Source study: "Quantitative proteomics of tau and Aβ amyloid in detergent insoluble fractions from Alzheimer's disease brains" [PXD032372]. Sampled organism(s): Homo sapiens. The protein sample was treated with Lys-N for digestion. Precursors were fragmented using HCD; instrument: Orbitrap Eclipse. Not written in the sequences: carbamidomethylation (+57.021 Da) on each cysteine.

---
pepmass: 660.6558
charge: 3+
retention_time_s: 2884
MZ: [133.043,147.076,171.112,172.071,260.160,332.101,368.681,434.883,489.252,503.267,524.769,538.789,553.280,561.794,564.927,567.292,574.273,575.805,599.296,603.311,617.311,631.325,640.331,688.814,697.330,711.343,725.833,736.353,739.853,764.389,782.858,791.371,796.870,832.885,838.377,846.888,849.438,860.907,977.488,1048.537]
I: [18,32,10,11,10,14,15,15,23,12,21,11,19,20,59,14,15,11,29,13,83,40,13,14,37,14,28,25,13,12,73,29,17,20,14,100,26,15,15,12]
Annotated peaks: 133.043 [imm(C(cam))], 147.076 [y(2)], 260.160 [y(3)], 503.267 [b(8)++], 538.789 [b(9)++], 567.292 [b(10)++], 631.325 [b(11)++], 711.343 [b(12)++], 739.853 [b(13)++], 764.389 [b(6)], 796.870 [b(14)++], 860.907 [b(15)++]
Sequences that fit:
1. M[+15.9949]RE[-18.0106]IVHIQAGQCGNQIGA, about even
2. M[+15.9949]RE[-18.0106]IVHLQAGQCGNQIGA, about even